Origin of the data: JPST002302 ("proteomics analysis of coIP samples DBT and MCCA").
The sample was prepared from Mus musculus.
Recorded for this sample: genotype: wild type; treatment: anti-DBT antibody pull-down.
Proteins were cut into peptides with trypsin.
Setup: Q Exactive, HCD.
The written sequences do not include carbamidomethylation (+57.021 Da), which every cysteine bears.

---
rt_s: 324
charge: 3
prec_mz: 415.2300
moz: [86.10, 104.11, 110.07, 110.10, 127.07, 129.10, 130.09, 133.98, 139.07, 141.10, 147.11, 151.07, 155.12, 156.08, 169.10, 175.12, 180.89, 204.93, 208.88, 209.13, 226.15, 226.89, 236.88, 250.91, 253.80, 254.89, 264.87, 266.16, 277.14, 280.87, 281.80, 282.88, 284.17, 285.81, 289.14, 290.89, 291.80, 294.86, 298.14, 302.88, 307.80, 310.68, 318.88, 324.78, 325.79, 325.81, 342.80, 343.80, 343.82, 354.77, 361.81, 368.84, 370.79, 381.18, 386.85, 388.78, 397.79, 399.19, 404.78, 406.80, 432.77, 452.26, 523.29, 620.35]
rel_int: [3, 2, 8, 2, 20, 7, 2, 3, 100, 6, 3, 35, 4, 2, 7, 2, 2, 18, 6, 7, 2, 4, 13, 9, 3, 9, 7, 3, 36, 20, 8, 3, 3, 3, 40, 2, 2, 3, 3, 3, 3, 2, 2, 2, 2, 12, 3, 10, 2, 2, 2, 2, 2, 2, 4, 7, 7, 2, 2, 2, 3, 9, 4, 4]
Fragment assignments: y1 +K (147.11); y2 +H (284.17); y4 +PA (452.26); y6 +PA (620.35); y6++ (310.68); b2 +[Delta:H(2)C(2)]-AK (226.15); y1-H2O (129.10); y1-NH3 (130.09); y2-H2O (266.16); b2-NH3 (209.13); Imm-H (110.07)
Candidates:
* [Delta:H(2)C(2)]-AKPAETPAPAHK	30%
* something else	70%
Neutral mass: 1242.668 Da